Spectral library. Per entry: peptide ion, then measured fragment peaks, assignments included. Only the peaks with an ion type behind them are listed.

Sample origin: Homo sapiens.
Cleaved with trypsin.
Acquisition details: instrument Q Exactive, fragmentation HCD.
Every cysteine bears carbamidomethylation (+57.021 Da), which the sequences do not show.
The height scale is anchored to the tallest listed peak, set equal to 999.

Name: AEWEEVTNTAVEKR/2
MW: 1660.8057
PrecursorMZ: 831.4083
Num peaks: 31
159.091 661 Imm-W
173.092 57 a2
175.119 205 y1
183.076 53 b2-H2O
201.086 193 b2
259.092 83 internal EE
288.134 80 internal EW-CO
303.214 191 y2
316.129 201 internal EW
387.167 182 b3
427.160 43 internal EWE-H2O
432.255 140 y3
445.171 183 internal EWE
516.207 185 b4
531.322 39 y4
602.358 137 y5
638.329 55 y11++
645.250 151 b5
703.407 121 y6
722.854 114 y12-NH3++
731.368 360 y12++
744.318 43 b6
817.452 294 y7
901.472 120 y8-NH3
918.498 999 y8
1000.536 46 y9-NH3
1017.566 575 y9
1129.587 45 y10-NH3
1146.610 520 y10
1275.652 388 y11
1461.726 56 y12
Estimated confidence: very high

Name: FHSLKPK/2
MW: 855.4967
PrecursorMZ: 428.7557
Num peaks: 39
101.108 22 Imm-K
110.071 447 Imm-H
120.081 237 Imm-F
129.102 969 y1-H2O
130.086 37 y1-NH3
147.113 101 y1
173.128 27 internal SL-CO
201.123 17 internal SL
225.098 117 internal HS
226.155 302 y2-H2O
227.139 16 y2-NH3
242.186 30 internal LK
244.165 647 y2
257.139 361 a2
285.134 999 b2
311.208 22 internal SLK-H2O
320.171 16 internal HSL-H2O
329.218 53 internal SLK
338.182 41 internal HSL
346.216 446 y6-H2O++
354.155 87 b3-H2O
354.250 33 y3-H2O
355.221 585 y6++
355.702 23 b6++
372.166 137 b3
372.260 110 y3
419.749 122 precursor-H2O++
426.270 32 internal SLKP
466.277 65 internal HSLK
467.240 56 b4-H2O
485.251 24 b4
485.344 73 y4
554.365 75 y5-H2O
572.375 749 y5
595.333 26 b5-H2O
613.344 31 b5
691.425 20 y6-H2O
709.434 79 y6
710.391 13 b6
Estimated confidence: very high

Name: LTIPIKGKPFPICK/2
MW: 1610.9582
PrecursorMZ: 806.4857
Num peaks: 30
120.081 38 Imm-F
129.102 677 y1-H2O
130.086 97 y1-NH3
147.112 115 y1
183.149 257 internal IP-CO
187.144 125 a2
197.128 140 b2-H2O
211.144 213 internal IP
215.139 303 b2
242.186 48 internal IK
307.143 360 y2
310.213 231 b3-H2O
314.218 52 internal KGK
339.238 153 internal PIK
396.260 37 internal PIKG
425.275 37 b4
517.279 322 y4
524.355 91 internal PIKGK
537.810 158 y9++
642.877 999 y11++
699.417 187 y12++
761.401 390 y6
797.476 49 precursor-H2O++
851.569 34 b8
946.517 442 y8
1074.613 287 y9
1095.689 84 b10
1187.691 91 y10
1284.748 885 y11
1305.825 77 b12
Estimated confidence: very high